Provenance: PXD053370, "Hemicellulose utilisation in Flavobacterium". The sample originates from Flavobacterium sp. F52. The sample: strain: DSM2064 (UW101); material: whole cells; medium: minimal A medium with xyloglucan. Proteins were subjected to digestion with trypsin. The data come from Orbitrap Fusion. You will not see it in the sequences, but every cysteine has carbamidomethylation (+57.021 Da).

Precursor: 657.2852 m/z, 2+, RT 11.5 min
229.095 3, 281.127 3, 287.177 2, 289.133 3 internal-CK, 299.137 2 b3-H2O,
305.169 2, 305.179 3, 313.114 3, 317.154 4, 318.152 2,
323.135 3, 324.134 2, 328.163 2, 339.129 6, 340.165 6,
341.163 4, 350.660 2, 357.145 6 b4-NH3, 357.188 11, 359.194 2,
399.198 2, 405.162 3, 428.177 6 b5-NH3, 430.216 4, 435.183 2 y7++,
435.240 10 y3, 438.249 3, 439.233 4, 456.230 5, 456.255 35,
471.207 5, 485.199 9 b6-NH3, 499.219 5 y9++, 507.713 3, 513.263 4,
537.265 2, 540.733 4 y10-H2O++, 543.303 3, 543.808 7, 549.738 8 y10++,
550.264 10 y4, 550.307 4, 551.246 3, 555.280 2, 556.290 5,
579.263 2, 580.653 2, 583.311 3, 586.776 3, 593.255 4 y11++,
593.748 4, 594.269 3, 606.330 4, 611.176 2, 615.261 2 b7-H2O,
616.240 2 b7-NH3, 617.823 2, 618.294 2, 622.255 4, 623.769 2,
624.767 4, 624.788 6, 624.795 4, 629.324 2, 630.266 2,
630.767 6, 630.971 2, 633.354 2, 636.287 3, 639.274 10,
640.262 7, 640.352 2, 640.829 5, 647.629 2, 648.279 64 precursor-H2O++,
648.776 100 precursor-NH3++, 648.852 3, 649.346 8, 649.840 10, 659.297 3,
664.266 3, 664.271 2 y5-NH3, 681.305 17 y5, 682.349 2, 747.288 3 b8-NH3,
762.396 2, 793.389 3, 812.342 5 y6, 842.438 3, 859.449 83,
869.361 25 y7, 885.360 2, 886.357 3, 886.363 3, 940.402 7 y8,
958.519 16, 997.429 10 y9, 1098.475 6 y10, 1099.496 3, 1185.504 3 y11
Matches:
1. QSTGAGMMDCKK | confident
Modified residues: only the fixed ones; Elemental formula: C50H88N16O19S3; Precursor error: -1.2 ppm; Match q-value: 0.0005; Observed mass: 1312.556 Da; Order not fixed by the main ion series: C10-K12
Likely also present: NNKVPEQTVTGK (2+), giving y3 305.179, b3 357.188, b4 456.255, y6 633.354, b6 682.349, y7 762.396, y8 859.449, y9 958.519